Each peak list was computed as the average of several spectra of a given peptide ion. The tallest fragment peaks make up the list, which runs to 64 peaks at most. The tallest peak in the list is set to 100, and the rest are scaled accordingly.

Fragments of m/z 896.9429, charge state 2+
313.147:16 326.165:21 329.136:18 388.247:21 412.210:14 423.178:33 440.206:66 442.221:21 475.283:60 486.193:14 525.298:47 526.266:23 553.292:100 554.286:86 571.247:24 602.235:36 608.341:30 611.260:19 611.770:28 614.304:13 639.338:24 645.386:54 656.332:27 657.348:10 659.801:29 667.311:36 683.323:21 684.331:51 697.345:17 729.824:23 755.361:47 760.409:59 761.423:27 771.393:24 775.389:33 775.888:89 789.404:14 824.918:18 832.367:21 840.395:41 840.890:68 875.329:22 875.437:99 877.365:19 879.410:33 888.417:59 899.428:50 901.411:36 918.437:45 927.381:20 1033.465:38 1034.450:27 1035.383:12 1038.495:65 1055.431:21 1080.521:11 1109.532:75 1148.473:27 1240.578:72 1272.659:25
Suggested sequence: LPDNIMAYDN[Deamidated]AVSALGK, probability 99%
Modified residues: deamidation on N10; Share of listed intensity explained: 62%; Bond coverage: 11 of 16
Fragment ions:
388.247 → y4
475.283 → y5
645.386 → y7
760.409 → y8
875.437 → y9
1038.495 → y10
1109.532 → y11
1240.578 → y12
840.395 → y16++
326.165 → b3
440.206 → b4
553.292 → b5
684.331 → b6
755.361 → b7
918.437 → b8
1033.465 → b9
1148.473 → b10
611.770 → y12-H2O++
423.178 → b4-NH3
667.311 → b6-NH3
901.411 → b8-NH3
412.210 → a4
525.298 → a5
656.332 → a6
888.417 → precursor-NH3++
571.247 → internal PDNIM
761.423 → y8 13C
840.890 → y16++ 13C

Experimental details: The biological source of the sample is Zea mays. Fragmentation was carried out by CID.